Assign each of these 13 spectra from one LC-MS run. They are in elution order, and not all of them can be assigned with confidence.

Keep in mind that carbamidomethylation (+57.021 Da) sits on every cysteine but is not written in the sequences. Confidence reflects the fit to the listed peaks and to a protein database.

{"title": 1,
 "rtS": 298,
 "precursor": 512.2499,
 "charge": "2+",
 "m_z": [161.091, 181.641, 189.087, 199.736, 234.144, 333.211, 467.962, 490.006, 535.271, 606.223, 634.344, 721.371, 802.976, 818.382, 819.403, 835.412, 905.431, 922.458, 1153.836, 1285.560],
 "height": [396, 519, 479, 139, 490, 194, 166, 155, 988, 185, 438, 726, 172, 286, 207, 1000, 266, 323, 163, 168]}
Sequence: TSNSVSDVSK [99%]
PTMs: none; Monoisotopic mass: 1022.4880 Da; Matched intensity: 75%; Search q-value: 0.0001; Taxon: Saccharomyces cerevisiae
Marked peaks: 161.091 a2, 189.087 b2, 234.144 y2, 333.211 y3, 535.271 y5, 634.344 y6, 721.371 y7, 818.382 y8-NH3, 835.412 y8, 905.431 y9-NH3, 922.458 y9

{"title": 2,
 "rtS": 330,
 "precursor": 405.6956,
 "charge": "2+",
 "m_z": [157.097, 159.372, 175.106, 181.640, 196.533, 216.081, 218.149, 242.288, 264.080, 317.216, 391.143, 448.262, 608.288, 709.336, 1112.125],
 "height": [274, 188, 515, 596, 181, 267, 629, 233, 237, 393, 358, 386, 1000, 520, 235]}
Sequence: TTCMVAK [99%]
PTMs: only the fixed ones; Monoisotopic mass: 809.3775 Da; Matched intensity: 63%; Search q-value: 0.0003; Taxon: Saccharomyces cerevisiae
Marked peaks: 175.106 a2, 218.149 y2, 317.216 y3, 391.143 int. CMV, 448.262 y4, 608.288 y5, 709.336 y6

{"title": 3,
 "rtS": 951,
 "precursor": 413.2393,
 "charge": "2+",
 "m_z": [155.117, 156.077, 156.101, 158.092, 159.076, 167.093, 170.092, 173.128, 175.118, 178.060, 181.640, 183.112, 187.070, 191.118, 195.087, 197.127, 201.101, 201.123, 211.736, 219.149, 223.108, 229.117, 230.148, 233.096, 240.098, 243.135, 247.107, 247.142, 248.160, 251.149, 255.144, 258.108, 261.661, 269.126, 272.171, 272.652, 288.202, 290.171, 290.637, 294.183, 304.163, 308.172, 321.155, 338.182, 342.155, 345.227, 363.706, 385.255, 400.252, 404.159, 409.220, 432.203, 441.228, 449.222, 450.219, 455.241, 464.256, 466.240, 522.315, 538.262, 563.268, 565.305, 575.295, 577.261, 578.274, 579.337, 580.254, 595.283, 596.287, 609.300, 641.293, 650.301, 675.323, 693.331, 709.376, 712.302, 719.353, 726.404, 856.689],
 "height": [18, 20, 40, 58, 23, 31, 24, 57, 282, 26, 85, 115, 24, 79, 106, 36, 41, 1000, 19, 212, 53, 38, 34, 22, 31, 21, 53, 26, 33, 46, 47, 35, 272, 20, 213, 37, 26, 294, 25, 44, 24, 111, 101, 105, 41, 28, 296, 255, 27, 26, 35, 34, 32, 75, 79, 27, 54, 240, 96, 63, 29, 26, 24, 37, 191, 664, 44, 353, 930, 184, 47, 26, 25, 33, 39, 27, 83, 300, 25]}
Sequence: VFGHLPR [99%]
PTMs: none; Monoisotopic mass: 824.4657 Da; Matched intensity: 39%; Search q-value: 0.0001; Taxon: Saccharomyces cerevisiae
Marked peaks: 158.092 y1-NH3, 175.118 y1, 219.149 a2, 247.142 b2, 255.144 y2-NH3, 261.661 y4(2+), 272.171 y2, 290.171 y5(2+), 304.163 b3, 308.172 int. GHL, 342.155 int. FGH, 363.706 y6(2+), 385.255 y3, 441.228 b4, 455.241 int. FGHL, 522.315 y4, 579.337 y5, 709.376 y6-NH3, 726.404 y6

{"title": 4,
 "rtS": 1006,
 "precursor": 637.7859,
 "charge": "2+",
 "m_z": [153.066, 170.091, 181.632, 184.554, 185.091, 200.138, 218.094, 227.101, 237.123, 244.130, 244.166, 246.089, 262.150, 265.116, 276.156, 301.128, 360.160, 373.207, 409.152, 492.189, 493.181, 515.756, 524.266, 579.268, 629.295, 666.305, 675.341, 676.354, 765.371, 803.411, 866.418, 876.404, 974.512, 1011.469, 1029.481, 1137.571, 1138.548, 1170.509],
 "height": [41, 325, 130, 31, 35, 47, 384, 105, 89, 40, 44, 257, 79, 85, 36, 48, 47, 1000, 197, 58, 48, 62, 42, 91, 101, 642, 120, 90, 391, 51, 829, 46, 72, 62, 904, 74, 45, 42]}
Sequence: NMYTVSSTESR [99%]
PTMs: none; Monoisotopic mass: 1273.5609 Da; Matched intensity: 60%; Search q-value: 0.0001; Taxon: Saccharomyces cerevisiae
Marked peaks: 218.094 a2, 237.123 int. YT-CO, 246.089 b2, 262.150 y2, 265.116 int. YT, 409.152 b3, 492.189 b4-H2O, 579.268 y5, 666.305 y6, 765.371 y7, 866.418 y8, 1011.469 y9-H2O, 1029.481 y9

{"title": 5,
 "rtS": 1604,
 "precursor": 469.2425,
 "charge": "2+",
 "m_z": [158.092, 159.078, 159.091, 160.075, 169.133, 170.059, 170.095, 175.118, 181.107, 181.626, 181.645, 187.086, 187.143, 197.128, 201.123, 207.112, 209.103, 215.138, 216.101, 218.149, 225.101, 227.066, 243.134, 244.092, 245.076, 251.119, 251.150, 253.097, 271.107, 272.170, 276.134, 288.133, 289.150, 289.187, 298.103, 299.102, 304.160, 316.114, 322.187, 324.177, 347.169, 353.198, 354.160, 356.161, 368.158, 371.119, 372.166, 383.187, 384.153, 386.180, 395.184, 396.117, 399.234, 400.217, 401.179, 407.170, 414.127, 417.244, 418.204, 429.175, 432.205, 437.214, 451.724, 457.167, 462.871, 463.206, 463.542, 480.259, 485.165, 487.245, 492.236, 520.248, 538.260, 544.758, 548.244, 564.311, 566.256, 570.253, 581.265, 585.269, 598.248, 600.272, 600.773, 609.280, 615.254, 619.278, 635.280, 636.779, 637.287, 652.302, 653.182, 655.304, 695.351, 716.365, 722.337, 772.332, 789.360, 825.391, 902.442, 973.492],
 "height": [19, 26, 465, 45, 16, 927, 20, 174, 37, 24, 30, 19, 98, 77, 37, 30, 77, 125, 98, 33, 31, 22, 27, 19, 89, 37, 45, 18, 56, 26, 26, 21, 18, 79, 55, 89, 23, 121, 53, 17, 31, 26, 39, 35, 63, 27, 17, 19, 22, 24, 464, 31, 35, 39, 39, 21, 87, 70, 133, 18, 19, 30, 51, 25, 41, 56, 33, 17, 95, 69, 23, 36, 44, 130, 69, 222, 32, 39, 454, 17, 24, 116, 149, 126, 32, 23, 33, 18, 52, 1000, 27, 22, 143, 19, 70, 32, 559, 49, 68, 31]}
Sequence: ELMFQAAK [90%]
PTMs: none; Monoisotopic mass: 936.4739 Da; Matched intensity: 10%; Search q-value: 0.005; Taxon: Saccharomyces cerevisiae
Marked peaks: 201.123 y2-NH3, 215.138 a2, 218.149 y2, 243.134 b2, 289.187 y3, 356.161 b3-H2O, 399.234 y4-H2O, 400.217 y4-NH3, 417.244 y4, 564.311 y5, 695.351 y6
Apparently also in the isolation window: WEDALHAYNER, charge 3, m/z 468.55; its peaks: 175.118 y1, 304.160 y2, 418.204 y3, 581.265 y4, 652.302 y5, 789.360 y6, 902.442 y7

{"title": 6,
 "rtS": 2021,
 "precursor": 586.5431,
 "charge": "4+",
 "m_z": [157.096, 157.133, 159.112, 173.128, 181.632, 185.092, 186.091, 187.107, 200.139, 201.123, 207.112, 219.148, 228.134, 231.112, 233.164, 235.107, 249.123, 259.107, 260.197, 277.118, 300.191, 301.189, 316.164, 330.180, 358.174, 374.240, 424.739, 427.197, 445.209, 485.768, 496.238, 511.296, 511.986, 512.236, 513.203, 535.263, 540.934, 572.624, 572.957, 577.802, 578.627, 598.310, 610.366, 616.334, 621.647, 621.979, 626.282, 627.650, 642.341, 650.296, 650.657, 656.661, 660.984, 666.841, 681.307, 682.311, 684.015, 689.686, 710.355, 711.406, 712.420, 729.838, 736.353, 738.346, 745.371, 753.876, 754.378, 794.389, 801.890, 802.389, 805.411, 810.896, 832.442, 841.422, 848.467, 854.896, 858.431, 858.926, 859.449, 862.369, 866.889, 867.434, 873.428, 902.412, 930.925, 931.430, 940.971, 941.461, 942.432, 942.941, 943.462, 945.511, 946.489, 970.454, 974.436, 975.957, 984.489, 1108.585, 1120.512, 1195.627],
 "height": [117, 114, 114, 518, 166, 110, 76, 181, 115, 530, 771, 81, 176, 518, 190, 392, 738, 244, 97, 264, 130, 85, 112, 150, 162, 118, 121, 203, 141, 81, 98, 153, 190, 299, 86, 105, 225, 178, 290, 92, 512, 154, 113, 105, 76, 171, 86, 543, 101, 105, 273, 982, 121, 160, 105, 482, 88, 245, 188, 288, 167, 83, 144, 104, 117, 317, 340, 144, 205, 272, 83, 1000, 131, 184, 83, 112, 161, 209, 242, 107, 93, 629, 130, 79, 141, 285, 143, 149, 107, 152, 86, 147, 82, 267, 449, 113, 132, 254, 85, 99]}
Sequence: EFVSFLNSSHSPYHTVHNIK [99%]
PTMs: none; Monoisotopic mass: 2342.1444 Da; Matched intensity: 58%; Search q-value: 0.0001; Taxon: Saccharomyces cerevisiae
Marked peaks: 157.096 int. SP-CO, 159.112 int. VS-CO, 173.128 int. TV-CO, 185.092 int. SP, 187.107 int. VS, 200.139 int. LN-CO, 201.123 int. TV, 207.112 int. SF-CO, 228.134 int. LN, 235.107 int. SF, 249.123 a2, 259.107 b2-H2O, 260.197 y2, 277.118 b2, 358.174 b3-H2O, 374.240 y3, 424.739 y7(2+), 445.209 b4-H2O, 511.296 y4, 540.934 y14(3+), 578.627 y15(3+), 598.310 y10(2+), 610.366 y5, 627.650 y16(3+), 656.661 y17(3+), 666.841 y11(2+), 689.686 y18(3+), 710.355 y12(2+), 711.406 y6, 745.371 y13-NH3(2+), 753.876 y13(2+), 754.378 y13(2+)+i, 801.890 y14-H2O(2+), 802.389 y14-NH3(2+), 810.896 y14(2+), 848.467 y7, 858.431 y15-H2O(2+), 858.926 y15-NH3(2+), 867.434 y15(2+), 940.971 y16(2+), 984.489 y17(2+), 1108.585 y9, 1195.627 y10

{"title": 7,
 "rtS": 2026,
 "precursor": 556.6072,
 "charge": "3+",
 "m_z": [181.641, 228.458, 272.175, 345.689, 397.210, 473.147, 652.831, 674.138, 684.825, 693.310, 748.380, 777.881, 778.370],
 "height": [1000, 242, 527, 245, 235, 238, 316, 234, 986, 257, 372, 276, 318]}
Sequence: LWSM[+15.9949]DTHTALVSYK [60%]
Marked peaks: 272.175 a2, 397.210 y3, 652.831 y12-CH4SO(2+), 684.825 y12(2+), 777.881 y13(2+)

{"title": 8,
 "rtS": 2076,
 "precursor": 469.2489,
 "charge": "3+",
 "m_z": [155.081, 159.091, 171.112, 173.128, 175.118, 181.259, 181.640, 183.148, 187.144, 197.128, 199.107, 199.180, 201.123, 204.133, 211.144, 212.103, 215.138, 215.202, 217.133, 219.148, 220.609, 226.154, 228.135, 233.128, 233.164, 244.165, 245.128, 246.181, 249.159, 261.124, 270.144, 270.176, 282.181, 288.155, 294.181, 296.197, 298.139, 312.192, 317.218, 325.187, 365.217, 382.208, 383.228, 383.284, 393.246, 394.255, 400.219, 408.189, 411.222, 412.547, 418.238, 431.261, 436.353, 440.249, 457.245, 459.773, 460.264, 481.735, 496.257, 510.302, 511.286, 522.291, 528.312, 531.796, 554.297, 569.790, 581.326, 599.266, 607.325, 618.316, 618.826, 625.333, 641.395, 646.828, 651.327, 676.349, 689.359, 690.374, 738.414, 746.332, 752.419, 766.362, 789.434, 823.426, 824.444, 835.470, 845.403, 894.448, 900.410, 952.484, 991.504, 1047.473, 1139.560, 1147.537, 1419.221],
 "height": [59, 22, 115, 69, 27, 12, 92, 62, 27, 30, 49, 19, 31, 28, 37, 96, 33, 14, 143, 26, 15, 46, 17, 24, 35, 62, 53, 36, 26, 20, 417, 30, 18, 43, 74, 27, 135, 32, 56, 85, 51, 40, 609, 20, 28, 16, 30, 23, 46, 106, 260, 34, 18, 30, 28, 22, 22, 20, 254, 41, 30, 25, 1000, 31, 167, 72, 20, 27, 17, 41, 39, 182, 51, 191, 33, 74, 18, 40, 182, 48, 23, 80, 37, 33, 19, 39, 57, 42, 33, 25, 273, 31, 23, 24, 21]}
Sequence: LGPFPKDEEFVK [99%]
PTMs: none; Monoisotopic mass: 1404.7289 Da; Matched intensity: 19%; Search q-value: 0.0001; Taxon: Saccharomyces cerevisiae
Marked peaks: 171.112 b2, 197.128 y3(2+), 246.181 y2, 393.246 y3, 412.547 y10(3+), 496.257 y8(2+), 522.291 y4, 569.790 y9(2+), 618.316 y10(2+), 646.828 y11(2+), 651.327 y5, 766.362 y6, 894.448 y7, 991.504 y8

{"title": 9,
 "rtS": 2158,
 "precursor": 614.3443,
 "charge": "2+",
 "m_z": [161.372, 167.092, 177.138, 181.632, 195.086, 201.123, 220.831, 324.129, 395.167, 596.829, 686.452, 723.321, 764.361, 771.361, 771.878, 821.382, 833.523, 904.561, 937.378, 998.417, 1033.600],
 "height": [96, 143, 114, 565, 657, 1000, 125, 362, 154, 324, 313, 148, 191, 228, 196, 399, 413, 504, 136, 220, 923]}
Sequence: GHEAFIITAIR [90%]
PTMs: none; Monoisotopic mass: 1226.6772 Da; Matched intensity: 48%; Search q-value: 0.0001; Taxon: Saccharomyces cerevisiae
Marked peaks: 167.092 a2, 195.086 b2, 324.129 b3, 395.167 b4, 686.452 y6, 833.523 y7, 904.561 y8, 1033.600 y9

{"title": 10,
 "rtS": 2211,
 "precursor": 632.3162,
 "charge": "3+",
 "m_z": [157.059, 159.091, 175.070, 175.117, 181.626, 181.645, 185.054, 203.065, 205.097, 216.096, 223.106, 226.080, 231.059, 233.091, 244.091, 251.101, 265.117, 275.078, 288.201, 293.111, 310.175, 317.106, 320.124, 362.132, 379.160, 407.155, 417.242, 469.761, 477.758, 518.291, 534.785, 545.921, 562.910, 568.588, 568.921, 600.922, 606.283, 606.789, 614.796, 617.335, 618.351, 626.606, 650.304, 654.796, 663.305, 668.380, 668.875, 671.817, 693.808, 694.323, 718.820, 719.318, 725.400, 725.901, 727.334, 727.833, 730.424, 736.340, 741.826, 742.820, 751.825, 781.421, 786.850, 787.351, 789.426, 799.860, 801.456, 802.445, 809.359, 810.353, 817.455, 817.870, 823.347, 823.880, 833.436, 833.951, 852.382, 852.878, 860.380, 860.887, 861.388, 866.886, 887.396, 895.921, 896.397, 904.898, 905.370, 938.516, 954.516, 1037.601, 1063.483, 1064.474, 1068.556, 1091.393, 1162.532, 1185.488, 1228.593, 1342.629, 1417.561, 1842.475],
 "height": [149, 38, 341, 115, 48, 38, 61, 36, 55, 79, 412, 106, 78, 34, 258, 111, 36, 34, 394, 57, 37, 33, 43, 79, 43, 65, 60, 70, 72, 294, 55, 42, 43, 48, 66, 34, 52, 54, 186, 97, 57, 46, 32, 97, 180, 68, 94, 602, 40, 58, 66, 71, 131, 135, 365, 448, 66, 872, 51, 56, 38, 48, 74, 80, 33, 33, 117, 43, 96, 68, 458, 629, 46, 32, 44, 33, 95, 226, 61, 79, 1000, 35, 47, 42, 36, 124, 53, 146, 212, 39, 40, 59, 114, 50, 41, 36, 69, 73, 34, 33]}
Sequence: DDSQNANLVHAISLQNR [90%]
PTMs: none; Monoisotopic mass: 1893.9293 Da; Matched intensity: 9%; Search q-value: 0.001; Taxon: Saccharomyces cerevisiae
Marked peaks: 175.117 y1, 203.065 a2, 231.059 b2, 469.761 y8(2+), 617.335 y5, 668.380 y12(2+), 725.400 y13(2+), 725.901 y13(2+)+i, 730.424 y6, 789.426 y14(2+), 801.456 y7, 938.516 y8
Apparently also in the isolation window: SSSYENCNHWLTELR, charge 3, m/z 632.61; its peaks: 175.070 b2, 288.201 y2, 417.242 y3, 518.291 y4, 817.455 y6, 954.516 y7, 1068.556 y8, 1228.593 y9, 1342.629 y10

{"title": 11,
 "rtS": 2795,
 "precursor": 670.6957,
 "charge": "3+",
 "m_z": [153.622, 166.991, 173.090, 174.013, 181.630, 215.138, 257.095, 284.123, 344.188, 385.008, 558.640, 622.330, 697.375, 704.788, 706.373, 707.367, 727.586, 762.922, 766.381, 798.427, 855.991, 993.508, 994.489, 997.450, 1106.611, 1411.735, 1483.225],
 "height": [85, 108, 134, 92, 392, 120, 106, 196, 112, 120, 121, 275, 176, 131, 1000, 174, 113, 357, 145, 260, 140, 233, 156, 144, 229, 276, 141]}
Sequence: ATELAIPAHLNINYQVSR [90%]
PTMs: none; Monoisotopic mass: 2009.0694 Da; Matched intensity: 61%; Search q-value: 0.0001; Taxon: Saccharomyces cerevisiae
Marked peaks: 173.090 b2, 284.123 b3-H2O, 344.188 y3-NH3, 622.330 y10(2+), 697.375 y12-H2O(2+), 706.373 y12(2+), 762.922 y13(2+), 766.381 y6, 798.427 y14(2+), 993.508 y8, 1106.611 y9, 1411.735 y12

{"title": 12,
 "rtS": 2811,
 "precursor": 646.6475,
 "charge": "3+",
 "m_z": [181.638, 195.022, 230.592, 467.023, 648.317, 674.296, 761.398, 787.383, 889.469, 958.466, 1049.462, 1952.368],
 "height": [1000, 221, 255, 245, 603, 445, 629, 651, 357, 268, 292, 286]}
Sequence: KVSEDDLFDQLDSEGIK [90%]
PTMs: none; Monoisotopic mass: 1936.9266 Da; Matched intensity: 57%; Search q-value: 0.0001; Taxon: Saccharomyces cerevisiae
Marked peaks: 648.317 y6, 674.296 b6, 761.398 y7, 787.383 b7, 889.469 y8, 1049.462 b9

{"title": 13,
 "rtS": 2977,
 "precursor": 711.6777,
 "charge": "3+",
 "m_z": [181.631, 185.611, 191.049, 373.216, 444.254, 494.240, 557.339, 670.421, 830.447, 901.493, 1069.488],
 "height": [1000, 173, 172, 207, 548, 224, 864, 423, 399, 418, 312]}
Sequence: LWHDQEPYYACILAPTR [90%]
PTMs: only the fixed ones; Monoisotopic mass: 2132.0149 Da; Matched intensity: 60%; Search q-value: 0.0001; Taxon: Saccharomyces cerevisiae
Marked peaks: 373.216 y3, 444.254 y4, 557.339 y5, 670.421 y6, 830.447 y7, 901.493 y8

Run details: Sample: Saccharomyces cerevisiae. The study asks which proteins, especially retromer cargoes, accumulate in the vacuole when the retromer subunit Vps35 is missing. Vacuoles were isolated from wild-type and vps35 deletion budding yeast grown to stationary phase and compared by label-free proteomics. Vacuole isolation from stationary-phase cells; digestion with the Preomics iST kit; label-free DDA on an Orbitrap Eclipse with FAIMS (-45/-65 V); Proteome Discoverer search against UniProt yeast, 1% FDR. Protein cleavage by trypsin. Acquisition: HCD on Orbitrap Eclipse.